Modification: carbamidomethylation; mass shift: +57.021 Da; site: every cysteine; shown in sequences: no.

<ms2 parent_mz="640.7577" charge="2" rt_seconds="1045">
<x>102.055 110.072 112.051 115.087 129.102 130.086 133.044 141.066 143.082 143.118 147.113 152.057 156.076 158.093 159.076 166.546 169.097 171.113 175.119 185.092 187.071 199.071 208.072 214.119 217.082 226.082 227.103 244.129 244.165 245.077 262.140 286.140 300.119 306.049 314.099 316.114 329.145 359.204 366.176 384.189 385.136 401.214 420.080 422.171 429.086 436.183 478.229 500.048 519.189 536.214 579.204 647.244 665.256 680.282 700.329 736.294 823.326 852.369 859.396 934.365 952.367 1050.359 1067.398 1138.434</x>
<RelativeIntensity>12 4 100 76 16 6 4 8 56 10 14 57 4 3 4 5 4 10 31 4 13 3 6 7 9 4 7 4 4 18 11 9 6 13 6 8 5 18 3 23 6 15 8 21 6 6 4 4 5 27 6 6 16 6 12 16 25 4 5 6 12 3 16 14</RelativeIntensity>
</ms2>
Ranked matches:
1. [Carbamyl]-VADESAENCDK, probability 0.99
Molecular formula: C48H77N15O24S | Monoisotopic mass: 1279.4987 Da | Matched intensity: 51% | Protein match: Albumin (ALB, P02768) | Position in protein: 78-88 | Protein's organism: Homo sapiens | Measured neutral mass: 1279.501 Da | Order not fixed by the main ion series: none
Assigned peaks:
  115.087 a1
  143.082 b1
  536.214 y4
  823.326 y7
  422.171 y3
  245.077 DE internal
  129.102 y1-H2O
  665.256 y5
  736.294 y6
  1067.398 y9
  1138.434 y10
  147.113 y1
  187.071 AD internal
  952.367 y8
  102.055 Imm-E
  262.140 y2
  217.082 ES internal
  316.114 ADE internal
  141.066 SA-H2O internal
  214.119 b2
  130.086 y1-NH3
  647.244 y5-H2O
  934.365 y8-H2O
  329.145 b3
  519.189 y4-NH3
  159.076 SA internal
  244.129 y2-H2O
  133.044 Imm-C(cam)
  199.071 ES-H2O internal

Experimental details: Organism of origin: Homo sapiens. Conditions of this sample: clinical group: histologically normal; time: adult; material: adrenal gland; extract: basic reversed-phase peptide fractionation; method: basic reversed-phase fractionation, LTQ Orbitrap Velos; fraction: 01. Precursor fragmentation: HCD.